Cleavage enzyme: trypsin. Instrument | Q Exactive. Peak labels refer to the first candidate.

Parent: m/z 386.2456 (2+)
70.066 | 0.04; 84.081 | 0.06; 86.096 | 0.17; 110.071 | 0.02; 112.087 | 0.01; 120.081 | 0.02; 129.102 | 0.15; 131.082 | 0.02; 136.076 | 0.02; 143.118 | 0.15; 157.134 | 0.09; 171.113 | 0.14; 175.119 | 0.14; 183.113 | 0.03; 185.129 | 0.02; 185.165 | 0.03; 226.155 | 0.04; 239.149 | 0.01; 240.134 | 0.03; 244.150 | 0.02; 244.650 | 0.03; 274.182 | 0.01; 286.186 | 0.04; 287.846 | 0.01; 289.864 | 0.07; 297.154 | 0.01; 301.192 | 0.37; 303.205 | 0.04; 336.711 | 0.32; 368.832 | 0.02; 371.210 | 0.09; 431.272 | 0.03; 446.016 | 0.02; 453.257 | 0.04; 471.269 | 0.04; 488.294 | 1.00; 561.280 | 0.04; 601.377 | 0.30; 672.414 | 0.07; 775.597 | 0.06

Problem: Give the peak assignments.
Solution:
ion	m/z
y1	175.119
y3	431.272
y4	488.294
y4++	244.650
y5	601.377
y5++	301.192
y6	672.414
y6++	336.711
b2	171.113
y2-NH3	286.186
y4-NH3	471.269
a2	143.118
internal-AI-CO	157.134
internal-AI	185.129
Imm-K-NH3	84.081
Imm-L/I	86.096
Imm-R-NH3	112.087

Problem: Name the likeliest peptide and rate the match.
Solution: VAIGQKR (prob. 99%)

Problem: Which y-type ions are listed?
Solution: y1, y3, y4, y5 and y6.